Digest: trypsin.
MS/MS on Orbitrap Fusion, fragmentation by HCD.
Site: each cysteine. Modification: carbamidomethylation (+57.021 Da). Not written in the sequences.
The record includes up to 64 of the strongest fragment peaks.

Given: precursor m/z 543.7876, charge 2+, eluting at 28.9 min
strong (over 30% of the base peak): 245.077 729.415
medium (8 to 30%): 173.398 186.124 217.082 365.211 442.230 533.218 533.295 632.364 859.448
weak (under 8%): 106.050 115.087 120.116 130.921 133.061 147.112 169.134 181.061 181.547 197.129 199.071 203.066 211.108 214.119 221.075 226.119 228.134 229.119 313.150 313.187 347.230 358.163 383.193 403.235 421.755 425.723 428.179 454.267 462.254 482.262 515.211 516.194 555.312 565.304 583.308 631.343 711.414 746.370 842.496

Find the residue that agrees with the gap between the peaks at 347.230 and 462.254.
The residue mass of aspartate (D) is 115.027, which matches the gap of 115.024.

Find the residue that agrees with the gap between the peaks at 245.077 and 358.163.
The spacing comes out at 113.086. That corresponds to leucine or isoleucine (L/I), residue mass 113.084.

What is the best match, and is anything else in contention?
1. DELPVADVTK (prob. 99%)

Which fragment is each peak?
y1	147.112
internal-PV-CO	169.134
internal-PV	197.129
a2	217.082
b2	245.077
y3	347.230
b3	358.163
y7(2+)	365.211
internal-PVAD	383.193
y8(2+)	421.755
y4	462.254
internal-PVADV	482.262
y5	533.295
internal-PVADVT	583.308
y6	632.364
y7-H2O	711.414
y7	729.415
y8	842.496